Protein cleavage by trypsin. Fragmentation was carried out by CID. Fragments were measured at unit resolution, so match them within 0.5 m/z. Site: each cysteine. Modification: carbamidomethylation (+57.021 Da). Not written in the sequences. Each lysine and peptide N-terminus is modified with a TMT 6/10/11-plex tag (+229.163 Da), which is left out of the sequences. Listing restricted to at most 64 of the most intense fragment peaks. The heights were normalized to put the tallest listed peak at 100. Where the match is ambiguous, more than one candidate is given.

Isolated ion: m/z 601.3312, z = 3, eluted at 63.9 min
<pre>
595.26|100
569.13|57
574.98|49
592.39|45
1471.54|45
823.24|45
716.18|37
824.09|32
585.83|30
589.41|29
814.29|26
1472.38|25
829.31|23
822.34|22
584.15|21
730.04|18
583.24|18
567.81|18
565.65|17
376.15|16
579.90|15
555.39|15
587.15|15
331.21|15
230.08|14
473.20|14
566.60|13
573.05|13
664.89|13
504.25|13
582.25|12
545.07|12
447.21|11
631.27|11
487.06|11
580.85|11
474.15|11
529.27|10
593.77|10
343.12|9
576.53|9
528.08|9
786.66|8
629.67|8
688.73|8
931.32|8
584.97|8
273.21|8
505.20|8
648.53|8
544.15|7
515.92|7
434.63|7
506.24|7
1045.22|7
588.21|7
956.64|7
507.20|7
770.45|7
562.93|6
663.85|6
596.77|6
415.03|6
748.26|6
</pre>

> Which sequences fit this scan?
IMELLGQNEVDRR (confidence 99%)

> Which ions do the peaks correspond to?
| m/z | ion |
|---|---|
| 273.21 | y4++ |
| 331.21 | y2 |
| 343.12 | b1 |
| 434.63 | b6-H2O++ |
| 487.06 | y8++ |
| 528.08 | y4-NH3 |
| 544.15 | y9++ |
| 545.07 | y4 |
| 574.98 | a3 |
| 595.26 | precursor-H2O+++ |
| 664.89 | y11++ |
| 716.18 | b4 |
| 730.04 | y12++ |
| 814.29 | b12++ |
| 829.31 | b5 |
| 1471.54 | b11 |
| 1472.38 | b11 13C |

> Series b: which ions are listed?
b1, b4, b5, b11 and b12.

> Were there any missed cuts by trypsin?
Total missed: 1 (after R12).

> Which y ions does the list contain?
y2, y4, y8, y9, y11 and y12.